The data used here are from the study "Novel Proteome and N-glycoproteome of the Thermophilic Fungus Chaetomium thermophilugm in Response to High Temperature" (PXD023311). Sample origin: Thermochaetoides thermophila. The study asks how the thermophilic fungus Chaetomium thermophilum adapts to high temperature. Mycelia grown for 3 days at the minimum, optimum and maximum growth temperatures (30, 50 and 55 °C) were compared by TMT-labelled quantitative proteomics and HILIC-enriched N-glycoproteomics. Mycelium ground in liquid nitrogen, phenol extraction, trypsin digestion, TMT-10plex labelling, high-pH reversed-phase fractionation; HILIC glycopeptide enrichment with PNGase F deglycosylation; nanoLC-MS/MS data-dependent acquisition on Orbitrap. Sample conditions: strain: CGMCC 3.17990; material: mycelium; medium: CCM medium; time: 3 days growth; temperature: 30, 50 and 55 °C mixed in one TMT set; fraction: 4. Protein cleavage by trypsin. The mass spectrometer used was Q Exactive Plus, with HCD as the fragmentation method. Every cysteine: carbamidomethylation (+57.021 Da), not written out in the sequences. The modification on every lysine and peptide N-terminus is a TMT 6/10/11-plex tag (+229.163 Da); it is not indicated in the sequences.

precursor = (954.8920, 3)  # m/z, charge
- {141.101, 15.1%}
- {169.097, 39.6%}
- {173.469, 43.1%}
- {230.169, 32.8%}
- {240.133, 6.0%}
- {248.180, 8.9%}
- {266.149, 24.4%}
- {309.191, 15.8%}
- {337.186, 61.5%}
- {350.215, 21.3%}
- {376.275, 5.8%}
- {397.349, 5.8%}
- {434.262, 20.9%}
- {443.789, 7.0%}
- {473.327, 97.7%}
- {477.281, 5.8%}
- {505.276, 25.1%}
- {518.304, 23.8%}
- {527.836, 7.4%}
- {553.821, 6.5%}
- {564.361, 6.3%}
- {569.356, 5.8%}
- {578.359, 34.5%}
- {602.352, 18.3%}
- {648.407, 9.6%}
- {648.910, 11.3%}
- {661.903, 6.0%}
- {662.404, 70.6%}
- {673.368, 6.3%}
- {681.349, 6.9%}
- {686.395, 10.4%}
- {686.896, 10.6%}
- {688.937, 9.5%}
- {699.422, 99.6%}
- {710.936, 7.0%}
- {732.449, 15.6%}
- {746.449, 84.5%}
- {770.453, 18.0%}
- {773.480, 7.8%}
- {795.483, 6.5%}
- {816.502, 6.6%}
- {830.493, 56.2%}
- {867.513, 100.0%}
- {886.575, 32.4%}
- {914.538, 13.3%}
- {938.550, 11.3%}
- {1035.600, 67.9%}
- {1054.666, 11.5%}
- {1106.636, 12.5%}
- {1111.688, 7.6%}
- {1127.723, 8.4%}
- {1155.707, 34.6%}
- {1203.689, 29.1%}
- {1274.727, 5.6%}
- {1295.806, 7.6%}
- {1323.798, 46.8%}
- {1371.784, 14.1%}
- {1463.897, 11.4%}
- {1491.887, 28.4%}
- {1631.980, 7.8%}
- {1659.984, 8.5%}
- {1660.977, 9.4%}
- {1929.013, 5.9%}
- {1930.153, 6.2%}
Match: EGIKPATPAPAPAPAPAPAPEPK
Posterior probability: 0.99
Formula: C124[13C]12H219N28[15N]3O35 | Error: -2.9 ppm | Protein: Histidine biosynthesis trifunctional protein (CTHT_0060690, G0SF38) | Protein positions: 400-422
Fragment matches:
376.275 y1
473.327 y2
699.422 y4
350.215 y4^2+
770.453 y5
867.513 y6
434.262 y6^2+
938.550 y7
1035.600 y8
518.304 y8^2+
1106.636 y9
553.821 y9^2+
1203.689 y10
602.352 y10^2+
1274.727 y11
1371.784 y12
686.395 y12^2+
886.575 b4
443.789 b4^2+
1054.666 b6
527.836 b6^2+
1155.707 b7
578.359 b7^2+
1323.798 b9
662.404 b9^2+
710.936 b10^2+
1491.887 b11
746.449 b11^2+
1659.984 b13
830.493 b13^2+
914.538 b15^2+
569.356 b7-H2O^2+
1127.723 a7
1295.806 a9
1463.897 a11
1631.980 a13
141.101 PA-CO internal
169.097 PA internal
240.133 APA internal
266.149 PAP internal
337.186 PAPA internal
505.276 PAPAPA internal
230.169 tag ion
686.896 y12^2+ isotope
1660.977 b13 isotope